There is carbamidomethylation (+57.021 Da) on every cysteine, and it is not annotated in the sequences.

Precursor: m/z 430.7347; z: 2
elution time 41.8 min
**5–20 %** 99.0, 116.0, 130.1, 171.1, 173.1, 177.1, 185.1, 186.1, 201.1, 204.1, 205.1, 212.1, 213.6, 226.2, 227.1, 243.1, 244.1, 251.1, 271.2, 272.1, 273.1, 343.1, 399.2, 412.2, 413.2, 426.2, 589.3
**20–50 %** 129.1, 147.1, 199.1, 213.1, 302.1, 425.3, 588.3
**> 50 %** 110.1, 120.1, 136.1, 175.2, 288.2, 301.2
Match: FGINQPGK - 0.98
PTMs: none
Formula: C39H61N11O11
Calculated mass: 859.4552 Da
Precursor mass error: -0.4 ppm
Bond coverage: 3 of 7
From protein: 1,4-alpha-glucan branching enzyme GlgB (glgB, Q8X6X6)
Residues: 667-674
Organism: Escherichia coli
Observed mass: 859.455 Da
Residues whose order the peaks leave open: F1-Q5
Fragment annotation: 147.1 is y1; 204.1 is y2; 301.2 is y3; 129.1 is y1-18; 186.1 is y2-18; 412.2 is y4-17; 177.1 is a2

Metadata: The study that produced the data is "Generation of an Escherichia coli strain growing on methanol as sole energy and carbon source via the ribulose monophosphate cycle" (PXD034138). The sample was prepared from Escherichia coli. Experimental condition: material: cells. The enzyme used for digestion was trypsin. The mass spectrometer was Orbitrap Fusion Lumos. The fragment scans are low resolution (about ±0.5 m/z).